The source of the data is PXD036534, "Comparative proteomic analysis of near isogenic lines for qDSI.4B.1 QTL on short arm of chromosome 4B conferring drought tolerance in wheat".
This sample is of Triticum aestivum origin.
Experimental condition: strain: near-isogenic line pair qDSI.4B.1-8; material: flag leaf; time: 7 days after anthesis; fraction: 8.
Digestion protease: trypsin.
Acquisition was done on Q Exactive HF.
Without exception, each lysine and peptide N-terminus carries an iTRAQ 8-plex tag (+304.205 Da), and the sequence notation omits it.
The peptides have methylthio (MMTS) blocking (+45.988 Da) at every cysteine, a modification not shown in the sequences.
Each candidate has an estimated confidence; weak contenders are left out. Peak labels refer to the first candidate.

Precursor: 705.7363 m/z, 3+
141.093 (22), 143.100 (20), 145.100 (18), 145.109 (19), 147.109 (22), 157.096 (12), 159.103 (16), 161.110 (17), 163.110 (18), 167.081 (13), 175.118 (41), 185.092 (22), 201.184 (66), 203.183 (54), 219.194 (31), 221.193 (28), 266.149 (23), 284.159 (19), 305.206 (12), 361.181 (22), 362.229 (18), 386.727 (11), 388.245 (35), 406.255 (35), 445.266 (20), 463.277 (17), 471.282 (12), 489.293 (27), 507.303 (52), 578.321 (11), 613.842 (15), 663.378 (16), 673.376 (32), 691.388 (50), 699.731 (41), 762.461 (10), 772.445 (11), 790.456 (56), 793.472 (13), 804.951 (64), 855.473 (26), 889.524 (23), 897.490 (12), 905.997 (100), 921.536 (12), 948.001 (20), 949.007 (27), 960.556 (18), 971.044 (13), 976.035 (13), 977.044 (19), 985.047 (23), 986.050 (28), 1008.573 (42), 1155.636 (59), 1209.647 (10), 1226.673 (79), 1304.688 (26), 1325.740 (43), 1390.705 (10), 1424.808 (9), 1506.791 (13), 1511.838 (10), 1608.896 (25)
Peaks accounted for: y8 (1226.673), y12++ (804.951), y7 (1155.636), b5 (790.456), b2 (507.303), b4 (691.388), y9 (1325.740), y6 (1008.573), precursor-H2O+++ (699.731), y1 (175.118), b1 (406.255), b4-H2O (673.376), b2-H2O (489.293), y13++ (855.473), y12 (1608.896), b6 (889.524), int. PSV-H2O (266.149), int. PS (185.092), y3 (361.181), int. PSV (284.159), b7 (960.556), y9++ (663.378), y8++ (613.842), int. PS-H2O (167.081), b13++ (971.044), y4 (793.472), int. PS-CO (157.096), y5 (921.536), b5-H2O (772.445), y7++ (578.321), y11 (1511.838), y8-NH3 (1209.647), a5 (762.461), y10 (1424.808)
Peptide call: TTPSVVAFSQKGER
Estimated probability: 0.99
Modified residues: only the fixed ones
Molecular formula: C79[13C]14H155N25[15N]2O28
Calculated mass: 2114.1945 Da
Precursor mass error: -3.5 ppm
Explained intensity: 56%
Residues the ladder does not order: G12-E13